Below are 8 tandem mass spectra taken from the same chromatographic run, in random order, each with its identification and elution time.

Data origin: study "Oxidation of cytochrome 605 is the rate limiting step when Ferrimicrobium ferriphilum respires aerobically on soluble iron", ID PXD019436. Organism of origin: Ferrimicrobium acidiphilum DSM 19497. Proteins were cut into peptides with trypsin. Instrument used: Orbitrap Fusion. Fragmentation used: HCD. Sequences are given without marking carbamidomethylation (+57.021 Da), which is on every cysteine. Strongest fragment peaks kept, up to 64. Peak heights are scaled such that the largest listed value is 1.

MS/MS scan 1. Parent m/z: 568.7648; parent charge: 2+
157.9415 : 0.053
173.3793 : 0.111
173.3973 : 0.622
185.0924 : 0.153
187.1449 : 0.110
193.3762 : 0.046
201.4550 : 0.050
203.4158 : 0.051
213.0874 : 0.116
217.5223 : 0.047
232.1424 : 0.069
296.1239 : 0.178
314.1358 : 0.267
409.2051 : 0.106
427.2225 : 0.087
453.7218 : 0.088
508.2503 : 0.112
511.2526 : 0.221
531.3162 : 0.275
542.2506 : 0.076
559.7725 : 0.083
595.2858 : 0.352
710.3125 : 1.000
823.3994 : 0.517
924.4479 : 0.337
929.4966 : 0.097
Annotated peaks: y2 +GR = 232.1424, y4 +FQ(+0.98) = 508.2503, y5 +S = 595.2858, y6 +D = 710.3125, y7 +L = 823.3994, y8 +T = 924.4479, y9(2+) +P = 511.2526, b2 +DP = 213.0874, b3 +T = 314.1358, b4 +L = 427.2225, b5 +D = 542.2506, y8-H2O(2+) = 453.7218, b3-H2O = 296.1239, b4-H2O = 409.2051, a2 = 185.0924
Best hit: DPTLDSFQ(+0.98)GR, 0.95
Elution time: 31.5 minutes

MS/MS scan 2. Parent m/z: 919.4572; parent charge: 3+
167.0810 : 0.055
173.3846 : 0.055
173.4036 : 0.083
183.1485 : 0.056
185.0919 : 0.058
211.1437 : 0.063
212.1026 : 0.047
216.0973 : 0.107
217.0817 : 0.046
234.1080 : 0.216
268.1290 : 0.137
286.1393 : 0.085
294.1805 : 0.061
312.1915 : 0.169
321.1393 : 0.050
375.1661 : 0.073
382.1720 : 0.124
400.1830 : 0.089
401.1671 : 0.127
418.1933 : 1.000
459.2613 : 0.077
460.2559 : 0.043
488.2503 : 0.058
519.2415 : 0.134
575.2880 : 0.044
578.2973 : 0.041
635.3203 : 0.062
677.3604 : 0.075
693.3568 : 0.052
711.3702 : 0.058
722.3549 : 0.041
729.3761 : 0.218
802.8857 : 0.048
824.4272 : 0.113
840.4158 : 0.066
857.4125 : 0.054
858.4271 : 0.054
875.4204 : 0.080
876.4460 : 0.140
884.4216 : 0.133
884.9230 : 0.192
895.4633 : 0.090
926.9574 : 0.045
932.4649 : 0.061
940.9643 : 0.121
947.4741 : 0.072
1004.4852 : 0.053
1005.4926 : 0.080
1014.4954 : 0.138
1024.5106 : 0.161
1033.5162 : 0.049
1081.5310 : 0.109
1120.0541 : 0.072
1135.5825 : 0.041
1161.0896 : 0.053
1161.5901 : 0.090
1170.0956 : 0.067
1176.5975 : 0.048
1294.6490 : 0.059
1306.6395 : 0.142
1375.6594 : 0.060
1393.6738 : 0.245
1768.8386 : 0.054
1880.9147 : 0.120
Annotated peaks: y2 +TN = 234.1080, y3 +S = 321.1393, y4 +P = 418.1933, y5 +T = 519.2415, y7 +PL = 729.3761, y8 +F = 876.4460, b7 = 677.3604, b8 +F = 824.4272, b9 +A = 895.4633, b10 +E = 1024.5106, b11 +G = 1081.5310, b14 +PGA = 1306.6395, b15 +S = 1393.6738, b17(2+) +PN = 802.8857, b18(2+) +Y = 884.4216, b19 +I = 1880.9147, b19(2+) = 940.9643, b20(2+) +F = 1014.4954, b23(2+) +PLT = 1170.0956, y2-H2O = 216.0973, y2-NH3 = 217.0817, y4-H2O = 400.1830, y4-NH3 = 401.1671, y7-H2O = 711.3702, y8-H2O = 858.4271, b2-NH3 = 211.1437, b15-H2O = 1375.6594, b18-H2O(2+) = 875.4204, b20-H2O(2+) = 1005.4926, b23-H2O(2+) = 1161.0896, internal SP-H2O = 167.0810, internal SP = 185.0919, internal PN = 212.1026, internal TPS-H2O = 268.1290, internal TPS = 286.1393, internal PLT-H2O = 294.1805, internal PLT = 312.1915, internal PNY = 375.1661, internal FPLT = 459.2613, internal PNYI = 488.2503, internal PNYIF = 635.3203, b18(2+) isotope = 884.9230, b23-H2O(2+) isotope = 1161.5901
Best hit: VKGGTAYFAEGPGASPNYIFPLTPSTN, 0.99
Elution time: 43.9 minutes

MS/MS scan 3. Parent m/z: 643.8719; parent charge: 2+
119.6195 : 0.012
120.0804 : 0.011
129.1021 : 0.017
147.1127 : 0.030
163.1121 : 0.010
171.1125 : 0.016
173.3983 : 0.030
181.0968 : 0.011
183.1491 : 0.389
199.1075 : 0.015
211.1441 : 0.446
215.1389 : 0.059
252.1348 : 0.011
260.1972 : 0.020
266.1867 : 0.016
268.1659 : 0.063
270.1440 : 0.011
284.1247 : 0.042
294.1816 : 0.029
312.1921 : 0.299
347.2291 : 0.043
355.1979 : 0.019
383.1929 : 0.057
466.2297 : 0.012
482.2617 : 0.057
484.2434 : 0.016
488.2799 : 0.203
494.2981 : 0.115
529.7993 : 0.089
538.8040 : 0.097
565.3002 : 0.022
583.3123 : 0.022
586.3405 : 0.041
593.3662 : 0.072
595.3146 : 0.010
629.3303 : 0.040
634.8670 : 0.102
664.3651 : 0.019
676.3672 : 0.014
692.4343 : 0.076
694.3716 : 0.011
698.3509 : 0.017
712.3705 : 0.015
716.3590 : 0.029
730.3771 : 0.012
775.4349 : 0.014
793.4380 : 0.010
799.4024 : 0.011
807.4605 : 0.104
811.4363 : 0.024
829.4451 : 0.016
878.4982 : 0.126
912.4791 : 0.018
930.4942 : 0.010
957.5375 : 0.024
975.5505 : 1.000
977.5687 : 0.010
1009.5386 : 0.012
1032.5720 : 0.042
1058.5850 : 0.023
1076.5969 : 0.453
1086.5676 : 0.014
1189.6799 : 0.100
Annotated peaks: y1 +K = 147.1127, y2 +L = 260.1972, y3 +S = 347.2291, y4 +F = 494.2981, y5 +V = 593.3662, y6 +V = 692.4343, y7 +D = 807.4605, y8 +A = 878.4982, y9 +P = 975.5505, y9(2+) = 488.2799, y10 +T = 1076.5969, y10(2+) = 538.8040, y11 +L = 1189.6799, b2 +PL = 211.1441, b3 +T = 312.1921, b6 +PAD = 595.3146, b7 +V = 694.3716, b8 +V = 793.4380, y1-H2O = 129.1021, y9-H2O = 957.5375, y10-H2O = 1058.5850, y10-H2O(2+) = 529.7993, y11-H2O(2+) = 586.3405, b3-H2O = 294.1816, b7-H2O = 676.3672, b8-H2O = 775.4349, b10-H2O = 1009.5386, a2 = 183.1491, p-H2O(2+) = 634.8670, internal TP-CO = 171.1125, internal TP-H2O = 181.0968, internal TP = 199.1075, internal LT = 215.1389, internal TPA-H2O = 252.1348, internal TPA = 270.1440, internal PAD = 284.1247, internal PADV = 383.1929, internal PADVV = 482.2617, internal PADVVF = 629.3303, Imm-F = 120.0804
Best hit: PLTPADVVFSLK, 0.99
Elution time: 45.1 minutes

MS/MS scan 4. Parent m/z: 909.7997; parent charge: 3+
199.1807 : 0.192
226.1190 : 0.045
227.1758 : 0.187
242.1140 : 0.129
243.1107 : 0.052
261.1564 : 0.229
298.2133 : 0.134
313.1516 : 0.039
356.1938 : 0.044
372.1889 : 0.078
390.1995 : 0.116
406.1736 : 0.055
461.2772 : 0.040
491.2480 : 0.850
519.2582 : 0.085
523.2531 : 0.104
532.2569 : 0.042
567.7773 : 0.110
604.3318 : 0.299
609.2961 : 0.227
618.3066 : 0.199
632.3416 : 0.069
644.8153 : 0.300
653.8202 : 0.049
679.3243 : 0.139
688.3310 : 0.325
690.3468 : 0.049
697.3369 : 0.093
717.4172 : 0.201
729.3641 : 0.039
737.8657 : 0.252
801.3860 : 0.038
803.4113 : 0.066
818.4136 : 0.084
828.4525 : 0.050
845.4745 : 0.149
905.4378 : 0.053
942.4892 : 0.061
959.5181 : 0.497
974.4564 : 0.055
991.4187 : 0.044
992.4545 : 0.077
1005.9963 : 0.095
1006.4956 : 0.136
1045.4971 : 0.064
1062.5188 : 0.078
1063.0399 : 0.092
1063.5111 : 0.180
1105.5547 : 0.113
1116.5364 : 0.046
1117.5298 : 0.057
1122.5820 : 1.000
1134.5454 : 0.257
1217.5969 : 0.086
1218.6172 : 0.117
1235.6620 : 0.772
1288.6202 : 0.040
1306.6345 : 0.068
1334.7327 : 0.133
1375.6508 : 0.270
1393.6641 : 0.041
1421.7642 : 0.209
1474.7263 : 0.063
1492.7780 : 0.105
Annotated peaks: y2 +NK = 261.1564, y3 +Q(+0.98) = 390.1995, y4 +T = 491.2480, y5 +I = 604.3318, y6 +L = 717.4172, y7 +Q = 845.4745, y8 +N = 959.5181, y9 +Y = 1122.5820, y10 +L = 1235.6620, y11 +V = 1334.7327, y12 +S = 1421.7642, b2 +LI = 227.1758, b3 +A = 298.2133, b4 +Y = 461.2772, b6 +ND = 690.3468, b7 +Q = 818.4136, b8 +S = 905.4378, b10 +SA = 1063.5111, b11 +A = 1134.5454, b13 +TA = 1306.6345, b14 +S = 1393.6641, y3-H2O = 372.1889, y7-NH3 = 828.4525, y8-NH3 = 942.4892, y9-NH3 = 1105.5547, b7-NH3 = 801.3860, b9-H2O = 974.4564, b10-H2O = 1045.4971, b11-H2O = 1116.5364, b13-H2O = 1288.6202, b14-H2O = 1375.6508, b15-H2O = 1474.7263, a2 = 199.1807, internal NQ = 243.1107, internal NQL = 356.1938, internal YNQ = 406.1736, internal LYNQ = 519.2582
Best hit: LIAYNDQSSAATASVLYNQLITQ(+0.98)NK, 0.95
Elution time: 43.7 minutes

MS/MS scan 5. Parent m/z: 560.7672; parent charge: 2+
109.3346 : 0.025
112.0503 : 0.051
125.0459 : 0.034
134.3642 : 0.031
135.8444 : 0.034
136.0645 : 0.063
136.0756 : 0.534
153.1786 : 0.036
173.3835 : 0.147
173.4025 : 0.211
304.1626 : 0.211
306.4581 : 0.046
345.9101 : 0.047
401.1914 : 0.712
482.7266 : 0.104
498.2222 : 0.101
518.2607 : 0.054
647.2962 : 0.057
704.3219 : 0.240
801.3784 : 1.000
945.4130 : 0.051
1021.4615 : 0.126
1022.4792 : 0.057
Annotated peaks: y2 +ER = 304.1626, y4 +VD = 518.2607, y5 +E = 647.2962, y6 +G = 704.3219, y7 +P = 801.3784, y7(2+) = 401.1914, y8(2+) +Y = 482.7266, y9 +G = 1021.4615, internal PGEVD = 498.2222, Imm-Y = 136.0756
Best hit: VGYPGEVDER, 0.99
Elution time: 25.6 minutes

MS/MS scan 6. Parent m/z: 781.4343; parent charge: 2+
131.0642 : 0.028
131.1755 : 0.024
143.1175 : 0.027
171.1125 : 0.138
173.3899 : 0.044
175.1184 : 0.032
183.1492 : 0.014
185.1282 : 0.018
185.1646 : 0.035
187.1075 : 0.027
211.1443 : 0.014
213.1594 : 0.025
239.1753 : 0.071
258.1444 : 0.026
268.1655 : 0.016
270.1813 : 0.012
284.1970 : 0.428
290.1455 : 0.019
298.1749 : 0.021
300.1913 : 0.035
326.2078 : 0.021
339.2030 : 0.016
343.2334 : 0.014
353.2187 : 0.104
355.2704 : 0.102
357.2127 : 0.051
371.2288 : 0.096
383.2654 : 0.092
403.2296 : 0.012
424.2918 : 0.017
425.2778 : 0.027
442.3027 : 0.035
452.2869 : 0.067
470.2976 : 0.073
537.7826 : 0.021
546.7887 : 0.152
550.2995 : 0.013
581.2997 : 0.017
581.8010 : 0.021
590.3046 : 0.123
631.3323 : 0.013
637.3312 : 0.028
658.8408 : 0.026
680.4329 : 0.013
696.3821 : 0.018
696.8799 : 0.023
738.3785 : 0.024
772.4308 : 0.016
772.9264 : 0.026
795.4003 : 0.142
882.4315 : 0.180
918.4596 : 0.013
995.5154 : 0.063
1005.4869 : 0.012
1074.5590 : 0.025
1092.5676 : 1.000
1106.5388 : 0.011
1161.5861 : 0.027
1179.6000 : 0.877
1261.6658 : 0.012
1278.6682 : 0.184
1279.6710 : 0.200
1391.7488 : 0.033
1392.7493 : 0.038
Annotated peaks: y1 +R = 175.1184, y2 +D = 290.1455, y3 +I = 403.2296, y4 +F = 550.2995, y5 +S = 637.3312, y6 +T = 738.3785, y7 +G = 795.4003, y8 +S = 882.4315, y9 +L = 995.5154, y10 +P = 1092.5676, y10(2+) = 546.7887, y11 +S = 1179.6000, y11(2+) = 590.3046, y12 +V = 1278.6682, y13 +L = 1391.7488, y13(2+) = 696.3821, b2 +VA = 171.1125, b3 +L = 284.1970, b4 +V = 383.2654, b5 +S = 470.2976, b7 +PL = 680.4329, y10-H2O = 1074.5590, y10-H2O(2+) = 537.7826, y11-H2O = 1161.5861, y11-H2O(2+) = 581.2997, b5-H2O = 452.2869, a2 = 143.1175, a4 = 355.2704, a5 = 442.3027, p-H2O(2+) = 772.4308, p-NH3(2+) = 772.9264, internal PL-CO = 183.1492, internal AL = 185.1282, internal LV-CO = 185.1646, internal VS = 187.1075, internal PL = 211.1443, internal LV = 213.1594, internal LSG = 258.1444, internal SPL = 298.1749, internal LVS = 300.1913, internal ALVS = 371.2288, y11-H2O(2+) isotope = 581.8010, y13(2+) isotope = 696.8799, y12 isotope = 1279.6710, y13 isotope = 1392.7493
Best hit: VALVSPLSGTSFIDR, 0.99
Elution time: 42.1 minutes

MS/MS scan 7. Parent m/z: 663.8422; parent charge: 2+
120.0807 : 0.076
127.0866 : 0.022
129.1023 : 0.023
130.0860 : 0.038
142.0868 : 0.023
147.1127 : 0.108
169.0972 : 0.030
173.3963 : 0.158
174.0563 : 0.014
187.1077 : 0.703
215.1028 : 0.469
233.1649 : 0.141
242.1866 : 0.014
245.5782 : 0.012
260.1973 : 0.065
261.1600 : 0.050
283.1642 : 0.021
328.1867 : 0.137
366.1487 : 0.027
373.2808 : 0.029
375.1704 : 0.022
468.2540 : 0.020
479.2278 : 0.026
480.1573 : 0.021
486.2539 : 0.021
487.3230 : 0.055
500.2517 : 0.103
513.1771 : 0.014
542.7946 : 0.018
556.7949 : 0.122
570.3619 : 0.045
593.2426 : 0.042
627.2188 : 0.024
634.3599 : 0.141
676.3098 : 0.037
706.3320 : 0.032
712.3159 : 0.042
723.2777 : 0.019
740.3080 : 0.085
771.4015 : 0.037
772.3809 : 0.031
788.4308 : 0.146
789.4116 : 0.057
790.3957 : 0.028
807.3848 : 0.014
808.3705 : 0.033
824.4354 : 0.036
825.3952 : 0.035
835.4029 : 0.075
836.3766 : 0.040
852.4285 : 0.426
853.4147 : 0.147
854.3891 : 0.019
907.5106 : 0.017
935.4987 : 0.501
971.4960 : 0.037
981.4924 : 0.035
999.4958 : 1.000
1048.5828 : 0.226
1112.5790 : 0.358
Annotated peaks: y1 +K = 147.1127, y2 +L = 260.1973, y3 +L = 373.2808, y4 +N = 487.3230, y5 +M(+15.99) = 634.3599, y6 +W(+31.99) = 852.4285, y7 +F = 999.4958, y7(2+) = 500.2517, y8 +I = 1112.5790, y8(2+) = 556.7949, b2 +DV = 215.1028, b3 +I = 328.1867, y1-H2O = 129.1023, y1-NH3 = 130.0860, y2-H2O = 242.1866, y5-CH4SO = 570.3619, y6-CH4SO = 788.4308, y6-NH3 = 835.4029, y7-CH4SO = 935.4987, y7-CH4SO(2+) = 468.2540, y8-CH4SO = 1048.5828, a2 = 187.1077, internal IF-CO = 233.1649, internal IF = 261.1600, internal M(+15.99)NL = 375.1704, internal IFW(+31.99) = 479.2278, internal W(+31.99)M(+15.99)N = 480.1573, internal FW(+31.99)M(+15.99) = 513.1771, internal W(+31.99)M(+15.99)NL = 593.2426, internal FW(+31.99)M(+15.99)N = 627.2188, Imm-F = 120.0807
Best hit: DVIFW(+31.99)M(+15.99)NLLK, 0.90
Elution time: 45.7 minutes

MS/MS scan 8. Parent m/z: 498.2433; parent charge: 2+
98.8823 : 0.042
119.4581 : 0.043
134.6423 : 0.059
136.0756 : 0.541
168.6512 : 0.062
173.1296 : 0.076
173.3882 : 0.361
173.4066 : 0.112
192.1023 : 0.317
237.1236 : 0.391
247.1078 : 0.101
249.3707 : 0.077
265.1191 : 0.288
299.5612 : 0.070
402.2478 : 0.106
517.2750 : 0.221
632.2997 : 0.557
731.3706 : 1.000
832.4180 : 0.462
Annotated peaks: y3 +NIR = 402.2478, y4 +N(+0.98) = 517.2750, y5 +D = 632.2997, y6 +V = 731.3706, y7 +T = 832.4180, b2 +YT = 265.1191, b2-H2O = 247.1078, a2 = 237.1236, Imm-Y = 136.0756
Best hit: YTVDN(+0.98)NIR, 0.95
Elution time: 25.5 minutes